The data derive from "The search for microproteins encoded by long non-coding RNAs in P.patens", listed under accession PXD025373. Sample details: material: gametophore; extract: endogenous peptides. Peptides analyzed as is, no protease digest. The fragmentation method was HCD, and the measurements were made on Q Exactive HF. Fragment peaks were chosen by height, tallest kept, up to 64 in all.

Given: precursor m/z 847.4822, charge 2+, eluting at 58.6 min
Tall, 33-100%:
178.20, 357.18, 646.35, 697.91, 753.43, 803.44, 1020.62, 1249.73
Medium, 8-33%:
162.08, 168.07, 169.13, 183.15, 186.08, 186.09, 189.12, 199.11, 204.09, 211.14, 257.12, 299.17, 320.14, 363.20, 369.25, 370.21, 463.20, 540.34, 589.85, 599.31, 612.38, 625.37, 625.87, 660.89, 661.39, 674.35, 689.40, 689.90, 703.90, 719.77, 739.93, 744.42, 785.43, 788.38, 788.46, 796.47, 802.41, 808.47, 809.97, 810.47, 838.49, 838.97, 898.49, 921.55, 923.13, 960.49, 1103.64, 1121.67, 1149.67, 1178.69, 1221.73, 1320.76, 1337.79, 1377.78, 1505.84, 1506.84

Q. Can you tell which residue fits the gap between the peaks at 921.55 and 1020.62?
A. A residue mass of 99.07, that of valine (V), matches the observed gap of 99.07.

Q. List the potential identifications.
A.
- (ac)-AKDPVRVLVTGAAGQIG - near certain

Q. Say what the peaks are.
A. 753.43 is b15++, 357.18 is b3, 1020.62 is b9, 1249.73 is b12, 1320.76 is b13, 1377.78 is b14, 1337.79 is y14, 810.47 is b16++ isotope, 625.87 is b12++ isotope, 921.55 is b8, 625.37 is b12++, 689.90 is b14++ isotope, 809.97 is b16++, 186.09 is int. GQ, 1506.84 is b15 isotope, 689.40 is b14++, 744.42 is b15-H2O++, 661.39 is b13++ isotope, 370.21 is int. AGQI, 189.12 is y2, 1505.84 is b15, 1178.69 is b11, 808.47 is b7, 674.35 is y8, 1121.67 is b10, 660.89 is b13++, 257.12 is int. AGQ, 838.97 is precursor-NH3++, 589.85 is b11++, 1221.73 is a12, 299.17 is y3-H2O